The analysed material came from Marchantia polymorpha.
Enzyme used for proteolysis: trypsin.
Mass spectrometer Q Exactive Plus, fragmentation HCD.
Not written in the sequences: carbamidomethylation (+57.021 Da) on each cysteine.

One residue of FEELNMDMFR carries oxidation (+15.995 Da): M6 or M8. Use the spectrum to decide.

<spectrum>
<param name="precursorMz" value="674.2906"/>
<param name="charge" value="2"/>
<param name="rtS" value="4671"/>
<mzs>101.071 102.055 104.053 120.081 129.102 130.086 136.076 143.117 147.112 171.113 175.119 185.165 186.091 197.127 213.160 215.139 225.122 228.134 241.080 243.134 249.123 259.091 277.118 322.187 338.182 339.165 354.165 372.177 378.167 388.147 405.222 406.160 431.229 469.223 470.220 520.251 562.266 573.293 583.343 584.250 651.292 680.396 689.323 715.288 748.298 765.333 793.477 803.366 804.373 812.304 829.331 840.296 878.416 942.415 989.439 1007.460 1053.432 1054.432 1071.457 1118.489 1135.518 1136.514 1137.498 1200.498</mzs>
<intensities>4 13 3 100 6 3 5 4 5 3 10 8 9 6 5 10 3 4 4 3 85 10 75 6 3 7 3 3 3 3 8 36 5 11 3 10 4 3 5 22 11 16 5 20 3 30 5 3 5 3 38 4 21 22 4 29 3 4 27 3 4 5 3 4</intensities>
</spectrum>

The location is M8: FEELNMDM[Oxidation]FR. Supporting ion data: y3 at 469.223 and y4 at 584.250. Fit: M8, not M6.

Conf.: 99%
Ion assignments: imm(F) (120.081); a2 (249.123); b2 (277.118); y6 (829.331); b3 (406.160); y6-CH4SO (765.333); y8-CH4SO (1007.460); y8 (1071.457); y7 (942.415); y4 (584.250); y7-CH4SO (878.416); y5 (715.288); imm(E) (102.055); y5-CH4SO (651.292); y3 (469.223); y1 (175.119); y4-CH4SO (520.251); EL-CO internal (215.139); EE internal (259.091); y3-CH4SO (405.222); y2 (322.187); y8-NH3 (1054.432); EE-H2O internal (241.080); LN internal (228.134); y9 (1200.498); y6-NH3 (812.304); EEL internal (372.177); EL-H2O internal (225.122); imm(M) (104.053); EL internal (243.134); EEL-H2O internal (354.165); b3-H2O (388.147); a3 (378.167)